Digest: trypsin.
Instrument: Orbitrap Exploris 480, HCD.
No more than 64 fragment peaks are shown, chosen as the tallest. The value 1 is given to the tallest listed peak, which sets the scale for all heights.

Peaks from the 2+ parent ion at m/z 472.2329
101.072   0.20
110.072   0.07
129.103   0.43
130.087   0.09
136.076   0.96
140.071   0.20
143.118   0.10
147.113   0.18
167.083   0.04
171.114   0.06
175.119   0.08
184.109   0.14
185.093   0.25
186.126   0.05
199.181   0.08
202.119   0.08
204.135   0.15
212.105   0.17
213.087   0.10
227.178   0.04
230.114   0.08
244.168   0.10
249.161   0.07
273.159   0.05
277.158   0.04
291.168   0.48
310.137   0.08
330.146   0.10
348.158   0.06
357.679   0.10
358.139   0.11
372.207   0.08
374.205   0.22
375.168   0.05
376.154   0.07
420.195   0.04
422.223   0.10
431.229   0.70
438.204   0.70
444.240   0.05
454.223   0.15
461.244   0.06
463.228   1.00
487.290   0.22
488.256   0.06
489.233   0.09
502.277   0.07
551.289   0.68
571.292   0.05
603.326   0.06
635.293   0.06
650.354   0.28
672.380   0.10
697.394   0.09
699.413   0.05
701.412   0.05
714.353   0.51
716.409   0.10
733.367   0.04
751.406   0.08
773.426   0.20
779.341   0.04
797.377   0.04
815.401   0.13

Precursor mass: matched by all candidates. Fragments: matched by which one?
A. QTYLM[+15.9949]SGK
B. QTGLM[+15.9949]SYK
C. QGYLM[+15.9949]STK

Answer: A

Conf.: very high, 99%
Ion assignments: {"a1": 101.072, "y1-18": 129.103, "y1-17": 130.087, "imm. Y": 136.076, "y1": 147.113, "y2-18": 186.126, "a2": 202.119, "y2": 204.135, "b2-18": 212.105, "b2-17": 213.087, "b2": 230.114, "internal YL-28": 249.161, "y3-18": 273.159, "internal YL": 277.158, "y3": 291.168, "internal LM[+15.9949]S": 348.158, "y6^2": 357.679, "y4-64": 374.205, "b3-18": 375.168, "b3-17": 376.154, "y4-18": 420.195, "y4": 438.204, "prec-18^2": 463.228, "y5-64": 487.290, "b4-18": 488.256, "b4-17": 489.233, "y5": 551.289, "b5-18": 635.293, "y6-64": 650.354, "y6": 714.353, "y7-64": 751.406, "b7-18": 779.341, "y7": 815.401}